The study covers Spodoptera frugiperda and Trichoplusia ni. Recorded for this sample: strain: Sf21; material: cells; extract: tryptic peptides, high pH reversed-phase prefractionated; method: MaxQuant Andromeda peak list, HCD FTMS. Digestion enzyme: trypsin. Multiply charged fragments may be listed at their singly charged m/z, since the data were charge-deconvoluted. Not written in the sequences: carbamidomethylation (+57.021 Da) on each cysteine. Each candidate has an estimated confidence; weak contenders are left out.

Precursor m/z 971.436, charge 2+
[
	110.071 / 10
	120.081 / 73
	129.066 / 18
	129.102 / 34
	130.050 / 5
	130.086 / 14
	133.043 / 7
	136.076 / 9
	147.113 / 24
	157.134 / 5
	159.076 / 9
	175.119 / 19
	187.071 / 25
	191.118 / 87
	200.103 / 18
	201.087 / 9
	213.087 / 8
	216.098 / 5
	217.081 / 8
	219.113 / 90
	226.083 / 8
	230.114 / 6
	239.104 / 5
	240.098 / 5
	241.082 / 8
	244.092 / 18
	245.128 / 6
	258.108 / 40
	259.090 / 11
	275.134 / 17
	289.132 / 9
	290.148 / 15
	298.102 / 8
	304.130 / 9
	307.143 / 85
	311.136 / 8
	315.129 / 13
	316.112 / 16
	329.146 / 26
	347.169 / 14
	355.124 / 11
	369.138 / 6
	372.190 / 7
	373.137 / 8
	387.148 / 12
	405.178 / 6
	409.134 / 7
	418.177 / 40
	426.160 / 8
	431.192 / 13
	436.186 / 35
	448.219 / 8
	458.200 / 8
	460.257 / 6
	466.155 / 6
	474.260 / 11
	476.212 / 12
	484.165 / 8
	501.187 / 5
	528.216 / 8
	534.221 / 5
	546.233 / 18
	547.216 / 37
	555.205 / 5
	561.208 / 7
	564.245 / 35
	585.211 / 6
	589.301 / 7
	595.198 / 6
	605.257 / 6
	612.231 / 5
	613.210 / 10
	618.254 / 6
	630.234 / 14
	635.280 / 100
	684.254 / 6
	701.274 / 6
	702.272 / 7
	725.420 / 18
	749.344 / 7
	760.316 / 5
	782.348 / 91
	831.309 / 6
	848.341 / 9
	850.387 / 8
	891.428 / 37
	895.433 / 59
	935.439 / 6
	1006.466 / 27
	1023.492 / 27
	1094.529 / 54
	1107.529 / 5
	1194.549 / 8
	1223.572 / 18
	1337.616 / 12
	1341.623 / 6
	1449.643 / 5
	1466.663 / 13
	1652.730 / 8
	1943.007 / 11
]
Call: AFAGEENEAQLFAQECK (confident)
Mods: only the fixed ones; Elemental formula: C83H124N22O30S; Theoretical neutral mass: 1940.8574 Da; Matched intensity: 79%; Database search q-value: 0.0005
Matched peaks: y1 = 147.113; y2 = 307.143; y3 = 436.186; y4 = 564.245; y5 = 635.280; y6 = 782.348; y7 = 895.433; y8 = 1023.492; y9 = 1094.529; y10 = 1223.572; y11 = 1337.616; y12 = 1466.663; y14 = 1652.730; b2 = 219.113; b3 = 290.148; b4 = 347.169; b5 = 476.212; b6 = 605.257; b8 = 848.341; y1-H2O = 129.102; y1-NH3 = 130.086; y2-H2O = 289.132; y3-H2O = 418.177; y4-H2O = 546.233; y4-NH3 = 547.216; y5-NH3 = 618.254; y8-NH3 = 1006.466; y12-NH3 = 1449.643; b5-H2O = 458.200; b7-NH3 = 702.272; b8-NH3 = 831.309; a2 = 191.118; a5 = 448.219; internal AG = 129.066; internal GE-CO = 159.076; internal GE = 187.071; internal AQ = 200.103; internal EA = 201.087; internal EN-CO = 216.098; internal EN-H2O = 226.083; internal QE-CO = 230.114; internal QE-H2O = 240.098; internal EE-H2O = 241.082; internal EN = 244.092; internal QE = 258.108; internal EE = 259.090; internal GEE-H2O = 298.102; internal EAQ-H2O = 311.136; internal NEA = 315.129; internal GEE = 316.112; internal EAQ = 329.146; internal EEN-H2O = 355.124; internal EEN = 373.137; internal AGEE = 387.148; internal FAGE = 405.178; internal AQLF = 460.257; F immonium = 120.081; C(cam) immonium = 133.043